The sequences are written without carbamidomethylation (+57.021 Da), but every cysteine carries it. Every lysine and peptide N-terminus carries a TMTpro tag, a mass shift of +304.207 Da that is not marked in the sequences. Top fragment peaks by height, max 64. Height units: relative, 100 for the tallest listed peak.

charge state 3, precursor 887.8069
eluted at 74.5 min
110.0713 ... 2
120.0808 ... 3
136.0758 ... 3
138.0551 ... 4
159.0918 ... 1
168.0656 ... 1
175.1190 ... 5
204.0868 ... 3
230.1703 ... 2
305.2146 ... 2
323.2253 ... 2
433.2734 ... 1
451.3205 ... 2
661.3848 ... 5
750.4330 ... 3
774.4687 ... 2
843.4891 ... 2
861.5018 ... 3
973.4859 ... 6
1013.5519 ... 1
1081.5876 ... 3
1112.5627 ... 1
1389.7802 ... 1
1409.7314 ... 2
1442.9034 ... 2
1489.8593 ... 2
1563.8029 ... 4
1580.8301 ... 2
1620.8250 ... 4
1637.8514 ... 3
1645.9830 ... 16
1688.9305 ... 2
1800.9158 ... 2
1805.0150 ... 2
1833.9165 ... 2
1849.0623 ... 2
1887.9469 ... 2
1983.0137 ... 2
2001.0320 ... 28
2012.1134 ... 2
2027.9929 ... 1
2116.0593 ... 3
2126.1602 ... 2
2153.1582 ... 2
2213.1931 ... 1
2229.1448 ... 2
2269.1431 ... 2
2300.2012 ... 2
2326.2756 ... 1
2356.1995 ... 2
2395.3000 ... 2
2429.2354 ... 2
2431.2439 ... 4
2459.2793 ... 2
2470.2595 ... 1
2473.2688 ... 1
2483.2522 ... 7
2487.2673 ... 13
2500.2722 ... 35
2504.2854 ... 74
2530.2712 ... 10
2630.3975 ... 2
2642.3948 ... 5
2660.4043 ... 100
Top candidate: GALDLSYGPGPSLRPQNVSSWR - 0.90
PTMs: only the fixed ones
Molecular formula: C112[13C]7H186N32[15N]2O35
Mass error: -0.3 ppm
Backbone bonds with an ion: 9 of 21
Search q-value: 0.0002
Source protein: Proline-rich coiled-coil 2B (Prrc2b, D3ZZ51)
Location: 189-210
What each peak is: 136.0758 immonium Y, 159.0918 immonium W, 175.1190 y1, 305.2146 tag ion, 433.2734 b2, 661.3848 b4, 774.4687 b5, 843.4891 b6-H2O, 861.5018 b6, 973.4859 y8, 1081.5876 b8, 1112.5627 y9-NH3, 1409.7314 y12-NH3, 1563.8029 y14-NH3, 1580.8301 y14, 1620.8250 y15-NH3, 1637.8514 y15, 1688.9305 b14, 1800.9158 y16, 1887.9469 y17, 1983.0137 y18-H2O, 2001.0320 y18, 2116.0593 y19, 2229.1448 y20, 2470.2595 b21-NH3

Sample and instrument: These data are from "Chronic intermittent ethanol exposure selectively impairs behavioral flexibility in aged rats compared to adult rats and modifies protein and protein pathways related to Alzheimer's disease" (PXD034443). Sample origin: Rattus norvegicus. Experimental condition: material: hippocampus; time: young adult (8 weeks old at start); tmt mix: ethanol gavage and water gavage rats; fraction: 10. Protease: trypsin. Instrument: Q Exactive HF.